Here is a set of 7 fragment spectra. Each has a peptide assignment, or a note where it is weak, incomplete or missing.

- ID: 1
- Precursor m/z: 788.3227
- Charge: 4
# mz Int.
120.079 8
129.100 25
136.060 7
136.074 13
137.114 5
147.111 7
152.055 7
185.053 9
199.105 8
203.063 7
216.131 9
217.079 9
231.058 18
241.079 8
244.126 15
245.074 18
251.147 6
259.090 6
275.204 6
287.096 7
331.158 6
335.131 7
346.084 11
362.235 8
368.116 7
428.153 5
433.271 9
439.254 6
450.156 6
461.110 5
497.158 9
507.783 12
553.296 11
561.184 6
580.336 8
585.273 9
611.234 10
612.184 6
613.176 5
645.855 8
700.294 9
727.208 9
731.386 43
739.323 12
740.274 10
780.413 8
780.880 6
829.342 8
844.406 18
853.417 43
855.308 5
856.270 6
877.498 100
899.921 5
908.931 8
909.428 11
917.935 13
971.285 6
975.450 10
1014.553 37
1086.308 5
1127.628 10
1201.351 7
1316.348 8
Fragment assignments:
147.111: y1 +K
275.204: y2 +K
362.235: y3 +S
433.271: y4 +A
580.336: y5 +F
877.498: y8 +PSL
439.254: y8++
1014.553: y9 +H
507.783: y9++
1127.628: y10 +L
645.855: y11++ +Y
731.386: y13++ +GN
853.417: y15++ +ED
917.935: y16++ +E
975.450: y17++ +D
244.126: b3 +SGV
331.158: b4 +S
613.176: b6 +S[Phospho]D
856.270: b8 +NE
971.285: b9 +D
1086.308: b10 +D
1316.348: b12 +DD
129.100: y1-H2O
844.406: y15-H2O++
908.931: y16-H2O++
909.428: y16-NH3++
216.131: a3
203.063: int DD-CO
217.079: int ED-CO
231.058: int DD
241.079: int EE-H2O
245.074: int ED
251.147: int LH
259.090: int EE
287.096: int DGN
335.131: int GNY
346.084: int DDD
450.156: int DGNY
461.110: int DDDD
120.079: Imm-F
136.074: Imm-Y
Peptide candidates:
- SGVSS[Phospho]DNEDDDDEEDGNYLHPSLFASKK - leaning
- SGVS[Phospho]SDNEDDDDEEDGNYLHPSLFASKK - doubtful

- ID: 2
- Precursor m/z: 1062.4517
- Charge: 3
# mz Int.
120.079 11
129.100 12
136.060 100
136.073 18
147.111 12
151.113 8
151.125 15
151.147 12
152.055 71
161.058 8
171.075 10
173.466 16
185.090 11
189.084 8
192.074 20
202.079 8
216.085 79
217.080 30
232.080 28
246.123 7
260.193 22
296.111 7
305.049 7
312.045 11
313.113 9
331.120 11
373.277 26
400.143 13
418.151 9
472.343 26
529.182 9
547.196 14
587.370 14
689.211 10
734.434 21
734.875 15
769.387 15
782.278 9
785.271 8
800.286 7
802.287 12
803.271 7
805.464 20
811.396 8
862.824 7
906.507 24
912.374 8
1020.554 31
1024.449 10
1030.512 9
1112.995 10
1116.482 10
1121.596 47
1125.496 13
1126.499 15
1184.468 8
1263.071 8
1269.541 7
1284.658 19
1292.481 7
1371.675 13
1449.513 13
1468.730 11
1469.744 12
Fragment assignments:
147.111: y1 +K
260.193: y2 +L
373.277: y3 +L
472.343: y4 +V
587.370: y5 +D
734.434: y6 +F
805.464: y7 +A
906.507: y8 +T
1020.554: y9 +N
1121.596: y10 +T
1284.658: y11 +Y
1371.675: y12 +S
1468.730: y13 +P
734.875: y13++
217.080: b2 +TD
331.120: b3 +N
418.151: b4 +S
547.196: b5 +E
1449.513: b13
129.100: y1-H2O
769.387: y14-H3PO4++
313.113: b3-H2O
400.143: b4-H2O
529.182: b5-H2O
689.211: b6-H2O
802.287: b7-H2O
803.271: b7-NH3
189.084: a2
185.090: int PS
202.079: int NS
120.079: Imm-F
136.073: Imm-Y
1469.744: y13 13C
Peptide candidates:
- TDNSEC[Carbamidomethyl]ISSHC[Carbamidomethyl]GTTS[Phospho]PSYTNTAFDVLLK - fairly confident

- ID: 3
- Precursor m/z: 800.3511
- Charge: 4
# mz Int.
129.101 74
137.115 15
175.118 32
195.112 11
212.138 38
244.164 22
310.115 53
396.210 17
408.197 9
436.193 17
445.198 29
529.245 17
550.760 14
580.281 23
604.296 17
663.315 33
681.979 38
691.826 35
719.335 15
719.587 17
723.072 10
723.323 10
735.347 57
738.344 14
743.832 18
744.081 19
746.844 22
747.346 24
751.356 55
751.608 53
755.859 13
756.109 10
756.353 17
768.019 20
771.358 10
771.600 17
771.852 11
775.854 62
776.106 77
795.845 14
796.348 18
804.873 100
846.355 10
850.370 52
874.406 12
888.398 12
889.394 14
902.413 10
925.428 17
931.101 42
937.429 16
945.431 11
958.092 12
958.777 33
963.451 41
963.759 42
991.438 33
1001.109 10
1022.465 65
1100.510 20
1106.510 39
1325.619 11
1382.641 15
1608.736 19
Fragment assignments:
175.118: y1 +R
735.347: y6
850.370: y7 +D
963.451: y8 +L
1100.510: y9 +H
550.760: y9++
1325.619: y12 +PGA
663.315: y12++
1382.641: y13 +G
691.826: y13++
756.353: y14++ +E
1608.736: y15 +P
804.873: y15++
945.431: y18++ +SGH
1022.465: y20++ +PG
681.979: y20+++
1106.510: y22++ +PA
888.398: y26+++
963.759: y28+++ +PE
723.072: y28++++
310.115: b2 +KT[Phospho]
747.346: y14-H2O++
212.138: b2-H3PO4
889.394: b8-H3PO4
445.198: b8-H3PO4++
529.245: b10-H3PO4++
775.854: prec-H3PO4++++
436.193: int PGSGH
723.323: y28++++ 13C
776.106: prec-H3PO4++++ 13C
Peptide candidates:
- KT[Phospho]PEGRAS[Phospho]PAPGSGHPEGPGAHLDMNSLDR - confident

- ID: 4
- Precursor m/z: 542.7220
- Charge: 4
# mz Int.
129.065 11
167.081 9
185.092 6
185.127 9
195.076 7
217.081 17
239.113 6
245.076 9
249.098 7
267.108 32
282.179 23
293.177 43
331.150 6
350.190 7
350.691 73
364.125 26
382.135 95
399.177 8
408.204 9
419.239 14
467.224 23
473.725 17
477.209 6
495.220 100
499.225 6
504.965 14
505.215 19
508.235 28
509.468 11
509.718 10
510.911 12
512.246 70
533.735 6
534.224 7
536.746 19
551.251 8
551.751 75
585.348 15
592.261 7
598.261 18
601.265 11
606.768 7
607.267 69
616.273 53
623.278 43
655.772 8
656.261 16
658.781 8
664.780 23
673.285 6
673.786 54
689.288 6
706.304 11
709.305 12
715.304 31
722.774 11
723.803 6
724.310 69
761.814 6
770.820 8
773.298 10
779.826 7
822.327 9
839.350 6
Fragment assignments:
185.127: y1 +R[Label:13C(6)15N(4)]
282.179: y2 +P
419.239: y3 +H
585.348: y4 +R[Label:13C(6)15N(4)]
293.177: y4++
350.691: y5++ +D
408.204: y6++ +D
473.725: y7++ +M
722.774: y11++
773.298: y12++ +T
267.108: b2 +HE
382.135: b3 +D
495.220: b4 +L
623.278: b5 +Q
839.350: b7 +TD
508.235: y8-H3PO4++
551.751: y9-H3PO4++
616.273: y10-H3PO4++
656.261: y10-H2O++
673.786: y11-H3PO4++
249.098: b2-H2O
364.125: b3-H2O
477.209: b4-H2O
822.327: b7-NH3
239.113: a2
467.224: a4
217.081: int TD
245.076: int ED
534.224: int DDR[Label:13C(6)15N(4)]H
Peptide candidates:
- HEDLQTDESS[Phospho]MDDR[Label:13C(6)15N(4)]HPR[Label:13C(6)15N(4)] - fairly confident
- HEDLQTDES[Phospho]SMDDR[Label:13C(6)15N(4)]HPR[Label:13C(6)15N(4)] - doubtful

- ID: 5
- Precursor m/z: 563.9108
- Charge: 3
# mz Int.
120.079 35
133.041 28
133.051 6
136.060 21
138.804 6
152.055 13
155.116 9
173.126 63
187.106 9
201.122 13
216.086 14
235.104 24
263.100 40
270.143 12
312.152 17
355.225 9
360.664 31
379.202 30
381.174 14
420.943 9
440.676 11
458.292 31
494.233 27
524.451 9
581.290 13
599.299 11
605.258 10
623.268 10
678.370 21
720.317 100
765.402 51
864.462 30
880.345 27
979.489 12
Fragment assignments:
379.202: y3 +GHR[Label:13C(6)15N(4)]
494.233: y4 +D
623.268: y5 +E
720.317: y6 +P
360.664: y6++
880.345: y7 +C[Carbamidomethyl]
440.676: y7++
605.258: y10++ +ESL
201.122: b2 +SL
270.143: b3-H3PO4
599.299: b6-H3PO4
173.126: a2
133.041: Imm-C(cam)
Peptide candidates:
- SLS[Phospho]IESLC[Carbamidomethyl]PEDGHR[Label:13C(6)15N(4)] - leaning
- SLSIES[Phospho]LC[Carbamidomethyl]PEDGHR[Label:13C(6)15N(4)] - doubtful
- S[Phospho]LSIESLC[Carbamidomethyl]PEDGHR[Label:13C(6)15N(4)] - doubtful

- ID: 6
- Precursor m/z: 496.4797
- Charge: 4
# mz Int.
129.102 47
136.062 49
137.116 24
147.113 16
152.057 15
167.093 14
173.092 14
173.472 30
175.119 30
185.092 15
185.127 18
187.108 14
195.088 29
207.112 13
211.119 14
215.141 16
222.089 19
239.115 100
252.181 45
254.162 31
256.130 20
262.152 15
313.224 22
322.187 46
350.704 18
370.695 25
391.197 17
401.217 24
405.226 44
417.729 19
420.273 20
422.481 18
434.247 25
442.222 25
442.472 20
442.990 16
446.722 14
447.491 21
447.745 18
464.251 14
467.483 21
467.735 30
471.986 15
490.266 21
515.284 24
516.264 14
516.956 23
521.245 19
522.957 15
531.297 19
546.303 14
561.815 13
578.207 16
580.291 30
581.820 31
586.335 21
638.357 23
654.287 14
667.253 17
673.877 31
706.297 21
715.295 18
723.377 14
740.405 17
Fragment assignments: none
Peptide candidates: unidentified

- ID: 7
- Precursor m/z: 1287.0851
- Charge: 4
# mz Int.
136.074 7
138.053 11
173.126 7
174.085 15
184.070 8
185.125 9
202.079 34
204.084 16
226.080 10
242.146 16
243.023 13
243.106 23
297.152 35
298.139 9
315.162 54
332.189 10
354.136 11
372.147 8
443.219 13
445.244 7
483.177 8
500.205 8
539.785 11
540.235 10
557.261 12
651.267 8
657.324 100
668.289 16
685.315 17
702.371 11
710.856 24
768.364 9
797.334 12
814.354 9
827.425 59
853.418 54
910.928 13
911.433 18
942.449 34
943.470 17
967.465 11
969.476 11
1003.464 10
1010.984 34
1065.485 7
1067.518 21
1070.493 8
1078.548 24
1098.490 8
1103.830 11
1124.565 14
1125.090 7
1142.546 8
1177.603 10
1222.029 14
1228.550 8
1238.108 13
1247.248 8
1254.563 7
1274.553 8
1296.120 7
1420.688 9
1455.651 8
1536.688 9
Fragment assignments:
185.125: y1 +R[Label:13C(6)15N(4)]
332.189: y2 +F
657.324: y5 +PNN
827.425: y7 +GL
942.449: y8 +D
1078.548: y9 +K[Label:13C(6)15N(2)]
539.785: y9++
1177.603: y10 +V
1420.688: y12 +NE
710.856: y12++
768.364: y13++ +D
853.418: y15++ +GL
910.928: y16++ +D
967.465: y17++ +L
1010.984: y18++ +S
1067.518: y19++ +L
1238.108: y22++ +NNL
1103.830: y29+++
1228.550: y32+++ +C[Carbamidomethyl]TI
202.079: b2 +NS
315.162: b3 +I
443.219: b4 +Q
557.261: b5 +N
685.315: b6 +Q
814.354: b7 +E
184.070: b2-H2O
297.152: b3-H2O
298.139: b3-NH3
540.235: b5-NH3
668.289: b6-NH3
797.334: b7-NH3
174.085: a2
242.146: int IQ
243.106: int QN
354.136: int NQE-H2O
372.147: int NQE
483.177: int TITS[Phospho]
500.205: int QNQE
136.074: Imm-Y
911.433: y16++ 13C
Peptide candidates:
- NSIQNQESYEDGPC[Carbamidomethyl]TITS[Phospho]NK[Label:13C(6)15N(2)]NSDNNLLSLDGLDNEVK[Label:13C(6)15N(2)]DGLPNNFR[Label:13C(6)15N(4)] - doubtful
- NSIQNQESYEDGPC[Carbamidomethyl]TITSNK[Label:13C(6)15N(2)]NS[Phospho]DNNLLSLDGLDNEVK[Label:13C(6)15N(2)]DGLPNNFR[Label:13C(6)15N(4)] - doubtful
- NSIQNQES[Phospho]YEDGPC[Carbamidomethyl]TITSNK[Label:13C(6)15N(2)]NSDNNLLSLDGLDNEVK[Label:13C(6)15N(2)]DGLPNNFR[Label:13C(6)15N(4)] - doubtful
- NSIQNQESYEDGPC[Carbamidomethyl]T[Phospho]ITSNK[Label:13C(6)15N(2)]NSDNNLLSLDGLDNEVK[Label:13C(6)15N(2)]DGLPNNFR[Label:13C(6)15N(4)] - doubtful

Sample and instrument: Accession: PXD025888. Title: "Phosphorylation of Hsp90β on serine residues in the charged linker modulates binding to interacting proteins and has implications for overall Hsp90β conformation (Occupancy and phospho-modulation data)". The sample derives from Homo sapiens. Instrument for these spectra: Orbitrap Fusion.